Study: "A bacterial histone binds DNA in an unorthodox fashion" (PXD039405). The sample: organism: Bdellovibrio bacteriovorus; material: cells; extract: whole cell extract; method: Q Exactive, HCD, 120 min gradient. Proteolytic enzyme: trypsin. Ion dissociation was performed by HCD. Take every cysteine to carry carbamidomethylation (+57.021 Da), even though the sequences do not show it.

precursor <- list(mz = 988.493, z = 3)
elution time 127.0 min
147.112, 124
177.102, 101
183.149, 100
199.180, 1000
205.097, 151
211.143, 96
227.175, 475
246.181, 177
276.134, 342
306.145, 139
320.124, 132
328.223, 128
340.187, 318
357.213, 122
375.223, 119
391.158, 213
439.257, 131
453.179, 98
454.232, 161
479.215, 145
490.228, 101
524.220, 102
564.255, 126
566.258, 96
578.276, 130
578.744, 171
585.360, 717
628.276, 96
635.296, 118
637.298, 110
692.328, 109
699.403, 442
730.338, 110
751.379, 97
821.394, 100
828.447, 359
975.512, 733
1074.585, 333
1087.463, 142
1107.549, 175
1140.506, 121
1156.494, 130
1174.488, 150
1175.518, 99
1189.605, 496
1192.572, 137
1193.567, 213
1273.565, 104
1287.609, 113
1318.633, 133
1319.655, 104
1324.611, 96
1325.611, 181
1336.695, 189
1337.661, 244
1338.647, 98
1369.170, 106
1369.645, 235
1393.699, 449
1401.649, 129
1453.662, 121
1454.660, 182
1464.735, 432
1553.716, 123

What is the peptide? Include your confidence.
IITGFM(ox)APSHGNASVAGFDVFENPLEVK, probability 99%

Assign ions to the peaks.
199.180 -> a2; 975.512 -> y8; 585.360 -> y5; 1189.605 -> y10; 227.175 -> b2; 1393.699 -> y12; 699.403 -> y6; 1464.735 -> y13; 828.447 -> y7; 276.134 -> int. AGF; 1074.585 -> y9; 340.187 -> int. PLE; 391.158 -> int. FEN; 246.181 -> y2; 1107.549 -> y21²⁺; 454.232 -> int. ENPL; 205.097 -> int. GF; 306.145 -> int. TGF; 1318.633 -> y25²⁺; 320.124 -> int. GFD; 439.257 -> int. PLEV; 328.223 -> b3; 564.255 -> int. PSHGNA; 147.112 -> y1; 357.213 -> y3-H2O; 375.223 -> y3; 692.328 -> b14-NH3²⁺; 1319.655 -> y11-NH3; 177.102 -> int. GF-CO; 490.228 -> int. VFEN; 183.149 -> int. PL-CO; 453.179 -> int. TGFM(ox); 211.143 -> int. PL

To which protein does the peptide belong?
MFS transporter (B9G79_13495, A0A1Z3NAL8, Bdellovibrio bacteriovorus), residues 46 to 73.

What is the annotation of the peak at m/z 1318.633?
m/z 1318.633 is labelled y25²⁺, which refers to the last 25 residues (GFMAPSHGNASVAGFDVFENPLEVK), charge 2+.